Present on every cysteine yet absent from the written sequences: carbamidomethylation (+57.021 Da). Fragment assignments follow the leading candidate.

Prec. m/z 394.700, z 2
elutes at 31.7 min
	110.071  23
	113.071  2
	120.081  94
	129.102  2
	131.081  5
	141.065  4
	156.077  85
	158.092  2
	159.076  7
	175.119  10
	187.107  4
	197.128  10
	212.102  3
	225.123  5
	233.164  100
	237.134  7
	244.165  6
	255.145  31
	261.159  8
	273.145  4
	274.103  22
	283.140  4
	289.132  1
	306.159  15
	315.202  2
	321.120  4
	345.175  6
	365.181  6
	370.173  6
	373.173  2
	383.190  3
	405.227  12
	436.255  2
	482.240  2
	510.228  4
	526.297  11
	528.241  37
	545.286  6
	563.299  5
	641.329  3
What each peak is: H immonium 110.071 | F immonium 120.081 | internal SA-CO 131.081 | internal SA-H2O 141.065 | y(1) 156.077 | internal SA 159.076 | y(4)-H2O 2+ 212.102 | a(2) 233.164 | y(2)-H2O 237.134 | y(2) 255.145 | b(2) 261.159 | internal SAD 274.103 | y(3) 370.173 | internal SADV 373.173 | y(5)-H2O 510.228 | y(5) 528.241 | y(6) 641.329
Assignment: FISADVH
Probability correct: 95%
Molecular formula: C36H53N9O11
Calculated monoisotopic mass: 787.3865 Da
Cleavages seen: 5 of 6
From protein: Ubiquitin-like modifier-activating enzyme 6 (UBA6, A0AVT1)
Species: Homo sapiens
Neutral mass: 787.385 Da
Order not shown by the fragments: S3-A4

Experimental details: Organism: Homo sapiens. The peptide ions were fragmented by HCD.